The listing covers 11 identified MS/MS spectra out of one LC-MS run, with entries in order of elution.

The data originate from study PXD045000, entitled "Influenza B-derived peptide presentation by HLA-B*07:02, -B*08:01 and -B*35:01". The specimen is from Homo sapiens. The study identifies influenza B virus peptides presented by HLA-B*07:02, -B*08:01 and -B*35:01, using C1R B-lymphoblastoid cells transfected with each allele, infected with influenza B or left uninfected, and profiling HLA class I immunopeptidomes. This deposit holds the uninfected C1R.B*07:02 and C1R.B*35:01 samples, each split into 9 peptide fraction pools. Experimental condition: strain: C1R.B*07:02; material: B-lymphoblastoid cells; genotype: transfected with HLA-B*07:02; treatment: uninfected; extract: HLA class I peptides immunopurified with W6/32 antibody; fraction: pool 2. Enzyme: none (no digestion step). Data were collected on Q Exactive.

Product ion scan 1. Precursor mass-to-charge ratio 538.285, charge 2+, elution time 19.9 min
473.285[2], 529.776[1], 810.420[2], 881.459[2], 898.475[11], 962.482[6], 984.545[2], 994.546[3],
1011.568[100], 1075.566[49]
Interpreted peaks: y4+ at 473.285, y8+ at 962.482, p-NH3++ at 529.776, p+ at 1075.566
Assignment: IAM(ox)RDRNAL 0.90
PTMs: oxidation on M3
Calculated mass: 1074.5604 Da
Observed mass: 1074.555 Da

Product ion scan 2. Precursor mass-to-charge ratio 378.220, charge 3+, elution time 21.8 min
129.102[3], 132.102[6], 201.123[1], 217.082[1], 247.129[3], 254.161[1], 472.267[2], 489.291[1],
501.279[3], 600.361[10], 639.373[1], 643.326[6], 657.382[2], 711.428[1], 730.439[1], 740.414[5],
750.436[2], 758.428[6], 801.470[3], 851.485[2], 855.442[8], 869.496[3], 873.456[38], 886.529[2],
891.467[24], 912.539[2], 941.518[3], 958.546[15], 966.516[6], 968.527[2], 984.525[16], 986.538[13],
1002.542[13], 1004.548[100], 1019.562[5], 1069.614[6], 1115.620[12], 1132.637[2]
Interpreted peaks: y1+ +L at 132.102, y2+ +D at 247.129, y9+ at 1004.548, b5+ at 600.361, b8+ +KGT at 886.529, b9++ +D at 501.279, y9-H2O+ at 986.538, b6-NH3+ at 711.428, b8-NH3+ at 869.496, b9-NH3+ at 984.525, internal TD at 217.082, internal PR at 254.161, internal PRAF at 472.267, internal PRAFKG at 657.382
Assignment: KPRAFKGTDL 0.90
PTMs: none
Calculated mass: 1131.6400 Da
Observed mass: 1131.638 Da

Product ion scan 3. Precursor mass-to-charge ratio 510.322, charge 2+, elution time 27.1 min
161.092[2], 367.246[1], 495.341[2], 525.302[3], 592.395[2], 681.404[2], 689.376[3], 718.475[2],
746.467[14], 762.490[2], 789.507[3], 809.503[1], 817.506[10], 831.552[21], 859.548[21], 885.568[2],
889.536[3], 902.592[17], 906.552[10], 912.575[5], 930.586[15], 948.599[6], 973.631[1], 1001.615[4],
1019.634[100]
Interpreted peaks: y2+ +AA at 161.092, y6+ at 525.302, y8+ +RK at 809.503, y9+ +P at 906.552, b3+ +LPR at 367.246, b4+ +K at 495.341, b5+ +P at 592.395, b7+ +PG at 746.467, b8+ +L at 859.548, b9+ +A at 930.586, y9-NH3+ at 889.536, b9-H2O+ at 912.575, a7+ at 718.475, a8+ at 831.552, a9+ at 902.592, p+ at 1019.634
Assignment: LPRKPPGLAA 0.99
PTMs: none
Calculated mass: 1018.6287 Da
Observed mass: 1018.629 Da

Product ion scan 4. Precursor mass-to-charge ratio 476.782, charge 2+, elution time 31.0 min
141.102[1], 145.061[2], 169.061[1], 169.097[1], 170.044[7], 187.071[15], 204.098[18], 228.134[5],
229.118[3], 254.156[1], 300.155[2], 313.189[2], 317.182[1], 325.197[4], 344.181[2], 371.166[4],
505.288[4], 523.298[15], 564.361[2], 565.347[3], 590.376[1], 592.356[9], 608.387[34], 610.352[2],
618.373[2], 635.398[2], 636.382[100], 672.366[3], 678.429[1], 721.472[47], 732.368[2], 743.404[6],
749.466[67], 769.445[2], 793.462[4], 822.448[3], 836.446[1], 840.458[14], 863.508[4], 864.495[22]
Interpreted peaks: y2+ +NA at 204.098, y3+ +I at 317.182, b2+ +AP at 169.097, b3+ +R at 325.197, b5+ +PT at 523.298, b6+ +I at 636.382, b7+ +I at 749.466, b8+ +N at 863.508, y2-NH3+ at 187.071, y3-NH3+ at 300.155, y6-H2O+ at 610.352, y8-NH3+ at 864.495, b5-H2O+ at 505.288, b6-H2O+ at 618.373, a2+ at 141.102, a6+ at 608.387, a7+ at 721.472, internal IN at 228.134, internal PRPTI at 565.347, internal PRPTII at 678.429
Assignment: APRPTIINA 0.99
PTMs: none
Calculated mass: 951.5502 Da
Observed mass: 951.549 Da

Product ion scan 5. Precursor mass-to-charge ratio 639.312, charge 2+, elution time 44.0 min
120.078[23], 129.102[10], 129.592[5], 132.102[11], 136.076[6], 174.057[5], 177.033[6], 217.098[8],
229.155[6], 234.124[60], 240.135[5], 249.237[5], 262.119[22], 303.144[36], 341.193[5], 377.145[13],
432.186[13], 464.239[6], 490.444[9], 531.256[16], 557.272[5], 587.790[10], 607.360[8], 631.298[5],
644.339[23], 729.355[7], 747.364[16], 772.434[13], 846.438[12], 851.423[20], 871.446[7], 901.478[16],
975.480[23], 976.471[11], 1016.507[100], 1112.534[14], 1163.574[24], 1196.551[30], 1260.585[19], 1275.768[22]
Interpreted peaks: y2+ +HF at 303.144, y3+ +E at 432.186, y4+ +V at 531.256, y5+ +L at 644.339, y6+ +K at 772.434, y7+ +E at 901.478, y8+ +D at 1016.507, y9+ +F at 1163.574, b2+ +NF at 262.119, b3+ +D at 377.145, b6+ +EKL at 747.364, b7+ +V at 846.438, b8+ +E at 975.480, b9+ +H at 1112.534, b6-H2O+ at 729.355, a2+ at 234.124, immonium F at 120.078
Assignment: NFDEKLVEHF 0.99
PTMs: none
Calculated mass: 1276.6088 Da
Observed mass: 1276.609 Da

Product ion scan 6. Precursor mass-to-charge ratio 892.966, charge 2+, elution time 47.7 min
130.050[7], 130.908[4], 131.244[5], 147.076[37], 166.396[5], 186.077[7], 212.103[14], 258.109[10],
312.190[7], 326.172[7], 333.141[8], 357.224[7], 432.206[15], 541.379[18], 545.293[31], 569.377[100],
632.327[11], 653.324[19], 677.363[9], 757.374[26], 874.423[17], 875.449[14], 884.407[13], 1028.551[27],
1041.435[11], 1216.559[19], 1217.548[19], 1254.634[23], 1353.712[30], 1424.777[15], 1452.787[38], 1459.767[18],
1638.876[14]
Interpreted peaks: y1+ +Q at 147.076, y3+ +GE at 333.141, y4+ +V at 432.206, y7+ +PEV at 757.374, y11+ at 1216.559, b3+ +SIR at 357.224, b5+ +LV at 569.377, b9+ at 1028.551, b11+ +PE at 1254.634, b12+ +V at 1353.712, b12++ at 677.363, b13+ +V at 1452.787, b15+ +GE at 1638.876, y1-NH3+ at 130.050, y2-H2O+ at 258.109, a5+ at 541.379, internal PN at 212.103, internal PEV at 326.172
Assignment: SIRLVPNM(ox)TPEVVGEQ 0.90
PTMs: oxidation on M8
Calculated mass: 1783.9138 Da
Observed mass: 1783.917 Da

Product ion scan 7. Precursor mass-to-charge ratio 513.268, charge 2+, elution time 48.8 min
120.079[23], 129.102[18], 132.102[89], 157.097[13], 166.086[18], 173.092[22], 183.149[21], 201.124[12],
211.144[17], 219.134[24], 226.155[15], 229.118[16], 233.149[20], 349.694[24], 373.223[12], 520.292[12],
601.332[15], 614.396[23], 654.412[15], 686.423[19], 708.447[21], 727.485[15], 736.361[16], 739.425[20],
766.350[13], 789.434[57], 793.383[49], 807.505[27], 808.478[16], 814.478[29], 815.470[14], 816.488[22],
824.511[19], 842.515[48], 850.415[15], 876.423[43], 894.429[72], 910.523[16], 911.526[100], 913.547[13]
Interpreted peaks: y1+ +L at 132.102, y2+ +T at 233.149, b2+ +KP at 226.155, b3+ +F at 373.223, b4+ +F at 520.292, b6+ +TD at 736.361, b7+ +G at 793.383, b8+ +T at 894.429, b8-H2O+ at 876.423, immonium F at 120.079
Assignment: KPFFTDGTL 0.99
PTMs: none
Calculated mass: 1024.5229 Da
Observed mass: 1024.521 Da

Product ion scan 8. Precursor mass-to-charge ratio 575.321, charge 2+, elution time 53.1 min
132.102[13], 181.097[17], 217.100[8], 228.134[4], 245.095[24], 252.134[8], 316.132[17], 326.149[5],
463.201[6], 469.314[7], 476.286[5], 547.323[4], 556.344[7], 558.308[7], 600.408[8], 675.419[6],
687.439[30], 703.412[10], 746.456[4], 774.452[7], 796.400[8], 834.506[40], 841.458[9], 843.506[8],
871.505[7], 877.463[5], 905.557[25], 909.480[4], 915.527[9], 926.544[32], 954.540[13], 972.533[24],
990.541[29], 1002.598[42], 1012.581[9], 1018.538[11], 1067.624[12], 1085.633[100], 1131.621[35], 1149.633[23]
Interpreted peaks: y1+ +L at 132.102, y6+ at 600.408, y7+ +S at 687.439, y8+ +F at 834.506, y10+ +PA at 1002.598, b2+ +M(ox)P at 245.095, b3+ +A at 316.132, b4+ +F at 463.201, b10+ at 1018.538, b2-CH4SO+ at 181.097, b3-CH4SO+ at 252.134, b9-CH4SO+ at 841.458, b10-CH4SO+ at 954.540, a2+ at 217.100, a10+ at 990.541, p+ at 1149.633, internal IGG at 228.134, internal FSKI at 476.286
Assignment: M(ox)PAFSKIGGIL 0.99
PTMs: oxidation on M1
Calculated mass: 1148.6264 Da
Observed mass: 1148.627 Da

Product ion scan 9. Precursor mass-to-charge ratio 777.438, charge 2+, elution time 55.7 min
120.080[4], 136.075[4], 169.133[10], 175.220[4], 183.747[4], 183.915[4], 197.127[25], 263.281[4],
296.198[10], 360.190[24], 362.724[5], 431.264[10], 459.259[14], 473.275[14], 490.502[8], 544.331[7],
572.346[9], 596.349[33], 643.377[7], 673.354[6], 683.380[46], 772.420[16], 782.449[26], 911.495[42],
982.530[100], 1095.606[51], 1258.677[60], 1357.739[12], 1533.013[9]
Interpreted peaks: y5+ at 596.349, y6+ +S at 683.380, y7+ +V at 782.449, y8+ +E at 911.495, y9+ +A at 982.530, y10+ +I at 1095.606, y11+ +Y at 1258.677, y12+ +V at 1357.739, b2+ +VP at 197.127, b3+ +V at 296.198, b4+ +Y at 459.259, b5+ +I at 572.346, b6+ +A at 643.377, b7+ +E at 772.420, a2+ at 169.133, a4+ at 431.264, internal PVY at 360.190, internal PVYI at 473.275, internal PVYIAE at 673.354, immonium Y at 136.075
Assignment: VPVYIAEVSPPNLR 0.99
PTMs: none
Calculated mass: 1552.8613 Da
Observed mass: 1552.861 Da

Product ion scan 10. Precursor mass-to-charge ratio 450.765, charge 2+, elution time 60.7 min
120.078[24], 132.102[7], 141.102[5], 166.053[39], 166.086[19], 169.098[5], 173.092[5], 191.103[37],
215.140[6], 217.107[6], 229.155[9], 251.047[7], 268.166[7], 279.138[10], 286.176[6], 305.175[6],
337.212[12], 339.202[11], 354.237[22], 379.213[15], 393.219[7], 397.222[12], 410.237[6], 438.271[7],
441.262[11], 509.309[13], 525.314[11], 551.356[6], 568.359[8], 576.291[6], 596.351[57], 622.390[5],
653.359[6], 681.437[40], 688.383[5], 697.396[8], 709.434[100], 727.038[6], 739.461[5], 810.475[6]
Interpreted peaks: y1+ +M(ox) at 166.053, y2+ +L at 279.138, b2+ +AP at 169.098, b3+ +V at 268.166, b4+ +A at 339.202, b5+ +A at 410.237, b6+ +V at 509.309, b7+ +L at 622.390, y2-CH4SO+ at 215.140, a2+ at 141.102
Assignment: APVAAVLLM(ox) 0.98
PTMs: oxidation on M9
Calculated mass: 899.5150 Da
Observed mass: 899.515 Da

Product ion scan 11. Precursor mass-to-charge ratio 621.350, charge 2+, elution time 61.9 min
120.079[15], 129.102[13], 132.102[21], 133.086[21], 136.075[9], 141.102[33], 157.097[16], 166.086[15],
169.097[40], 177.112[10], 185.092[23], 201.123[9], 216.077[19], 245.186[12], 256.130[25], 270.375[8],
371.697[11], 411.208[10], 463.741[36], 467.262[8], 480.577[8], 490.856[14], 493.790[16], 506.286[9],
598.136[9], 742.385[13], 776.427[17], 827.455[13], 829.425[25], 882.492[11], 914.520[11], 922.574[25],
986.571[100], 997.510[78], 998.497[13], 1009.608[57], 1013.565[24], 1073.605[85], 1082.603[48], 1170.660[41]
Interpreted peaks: y1+ +L at 132.102, y2+ +L at 245.186, y6+ at 776.427, y8+ +PL at 986.571, y8++ at 493.790, y9+ +S at 1073.605, y10+ +P at 1170.660, b2+ +AP at 169.097, b3+ +S at 256.130, b8+ at 882.492, b9+ +D at 997.510, y8-CH4SO+ at 922.574, y9-CH4SO+ at 1009.608, a2+ at 141.102, internal PS-CO at 157.097, internal PS at 185.092
Assignment: APSPLRLM(ox)DLL 0.99
PTMs: oxidation on M8
Calculated mass: 1240.6849 Da
Observed mass: 1240.685 Da